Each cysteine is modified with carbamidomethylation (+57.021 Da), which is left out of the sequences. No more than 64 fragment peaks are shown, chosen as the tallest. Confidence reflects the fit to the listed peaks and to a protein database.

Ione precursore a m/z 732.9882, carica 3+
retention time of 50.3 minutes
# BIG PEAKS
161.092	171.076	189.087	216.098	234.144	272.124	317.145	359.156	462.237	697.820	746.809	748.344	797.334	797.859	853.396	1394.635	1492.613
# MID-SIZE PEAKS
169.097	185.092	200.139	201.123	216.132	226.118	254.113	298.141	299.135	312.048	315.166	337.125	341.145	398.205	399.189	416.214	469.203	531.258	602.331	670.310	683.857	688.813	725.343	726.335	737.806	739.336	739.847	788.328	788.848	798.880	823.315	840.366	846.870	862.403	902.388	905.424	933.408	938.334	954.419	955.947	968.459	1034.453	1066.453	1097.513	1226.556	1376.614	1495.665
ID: STTSQVTPAEEKDGHS(+79.97)PMSK (99%)
Elemental formula: C86H142N25O38PS
Monoisotopic mass: 2195.9406 Da
Bonds covered: 9 of 19
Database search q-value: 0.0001
Precursor neutral mass: 2195.943 Da
Identified fragments:
y13-H3PO4(2+)	697.820
y4	462.237
b3-H2O	272.124
y14-H3PO4(2+)	748.344
b2	189.087
b2-H2O	171.076
a2	161.092
y13-H3PO4	1394.635
y13(2+)	746.809
internal SQ	216.098
y14(2+)	797.334
y13	1492.613
internal TSQ	317.145
b4-H2O	359.156
y2	234.144
internal TSQV	416.214
internal TSQ-H2O	299.135
y17-H3PO4(2+)	905.424
y15(2+)	846.870
y7	823.315
y7-H3PO4	725.343
y18-H3PO4(2+)	955.947
y8-H3PO4	840.366
y13-H2O(2+)	737.806
internal SQV	315.166
internal PAE	298.141
y5-H3PO4	531.258
internal TPAE	399.189
y10-H3PO4	1097.513
y16-NH3(2+)	902.388
internal VT	201.123
y9-H3PO4	968.459
y8	938.334
y17(2+)	954.419
internal PA	169.097
y11-H3PO4	1226.556
y2-H2O	216.132
y14-H2O(2+)	788.328

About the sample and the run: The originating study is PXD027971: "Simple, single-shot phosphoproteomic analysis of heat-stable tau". Species in the dataset: Macaca mulatta and Rattus norvegicus. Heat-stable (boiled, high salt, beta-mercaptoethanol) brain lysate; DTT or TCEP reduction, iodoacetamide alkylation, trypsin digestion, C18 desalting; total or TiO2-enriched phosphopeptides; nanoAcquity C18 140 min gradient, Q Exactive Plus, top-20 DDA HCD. Sample conditions: material: dorsolateral prefrontal cortex; time: 28.6 years of age; age group: aged; extract: heat-stable fraction, TiO2 phosphopeptide enrichment. Proteolysis: trypsin.